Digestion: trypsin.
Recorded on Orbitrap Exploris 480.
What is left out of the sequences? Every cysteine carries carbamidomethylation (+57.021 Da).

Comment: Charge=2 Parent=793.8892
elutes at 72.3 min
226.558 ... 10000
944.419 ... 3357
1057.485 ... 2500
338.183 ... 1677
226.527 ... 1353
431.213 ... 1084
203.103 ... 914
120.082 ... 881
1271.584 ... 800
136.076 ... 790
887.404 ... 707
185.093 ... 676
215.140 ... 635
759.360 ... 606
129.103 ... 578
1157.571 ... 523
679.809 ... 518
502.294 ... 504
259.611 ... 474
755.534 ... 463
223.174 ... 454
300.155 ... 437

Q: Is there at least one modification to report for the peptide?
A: Modifications to report: none.

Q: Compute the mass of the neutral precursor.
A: With 1.00728 as the proton mass, (m/z − 1.00728) × 2 = 1585.764 Da.

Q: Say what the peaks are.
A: y(2) = 338.183 | y(7) = 887.404 | y(8) = 944.419 | y(9) = 1057.485 | y(11) = 1271.584 | b(2) = 203.103 | b(4) = 431.213 | b(2)-H2O = 185.093 | internal TL = 215.140 | internal IGE = 300.155 | immonium Y = 136.076

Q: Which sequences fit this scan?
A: TTLDVIGEAAYDYR (0.99)

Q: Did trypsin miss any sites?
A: Zero missed sites.

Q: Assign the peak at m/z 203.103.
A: The peak at m/z 203.103 belongs to b(2), i.e. the first 2 residues (TT), charge 1+.

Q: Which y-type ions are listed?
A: y2, y7, y8, y9 and y11.